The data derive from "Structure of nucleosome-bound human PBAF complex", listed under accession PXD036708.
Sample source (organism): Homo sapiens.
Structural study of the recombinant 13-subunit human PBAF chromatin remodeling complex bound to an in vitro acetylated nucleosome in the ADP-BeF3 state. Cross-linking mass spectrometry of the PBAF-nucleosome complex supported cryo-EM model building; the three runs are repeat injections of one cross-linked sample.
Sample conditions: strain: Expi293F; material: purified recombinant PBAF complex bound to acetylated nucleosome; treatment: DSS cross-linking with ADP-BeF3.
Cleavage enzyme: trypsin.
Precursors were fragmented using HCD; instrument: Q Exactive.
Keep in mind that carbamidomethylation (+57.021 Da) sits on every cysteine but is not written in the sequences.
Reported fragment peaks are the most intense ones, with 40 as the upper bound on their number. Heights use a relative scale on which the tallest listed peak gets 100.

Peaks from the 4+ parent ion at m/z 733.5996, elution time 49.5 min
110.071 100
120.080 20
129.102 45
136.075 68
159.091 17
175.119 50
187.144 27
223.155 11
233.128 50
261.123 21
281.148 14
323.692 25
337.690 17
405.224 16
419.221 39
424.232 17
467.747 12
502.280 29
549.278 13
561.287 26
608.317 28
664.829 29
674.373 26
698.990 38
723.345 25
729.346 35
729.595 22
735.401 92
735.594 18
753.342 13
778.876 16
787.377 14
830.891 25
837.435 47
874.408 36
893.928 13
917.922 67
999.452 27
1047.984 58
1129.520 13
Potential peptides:
- KASHHIYPYSSSQDDEEWLRPVMR | 0.99
PTMs: none | Calculated mass: 2930.3770 Da | Bond coverage: 14 of 23 | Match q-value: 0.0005 | Protein: SWI/SNF complex subunit SMARCC1 (SMARCC1, Q92922) | Observed mass: 2930.369 Da | Specificity: one end was not made by the enzyme | Residues the ladder does not order: K1-H4, E16-R20, V22-M23
Annotated peaks:
- 175.119: y1
- 405.224: y3
- 502.280: y4
- 608.317: y9 2+
- 723.345: y11 2+
- 787.377: y12 2+
- 830.891: y13 2+
- 874.408: y14 2+
- 917.922: y15 2+
- 999.452: y16 2+
- 1047.984: y17 2+
- 698.990: y17 3+
- 1129.520: y18 2+
- 753.342: y18 3+
- 424.232: b4
- 561.287: b5
- 281.148: b5 2+
- 674.373: b6
- 337.690: b6 2+
- 837.435: b7
- 419.221: b7 2+
- 467.747: b8 2+
- 549.278: b9 2+
- 729.346: precursor-NH3 4+
- 233.128: YP-CO internal
- 261.123: YP internal
- 110.071: imm. H
- 136.075: imm. Y
- 159.091: imm. W
- 729.595: precursor-NH3 4+ isotope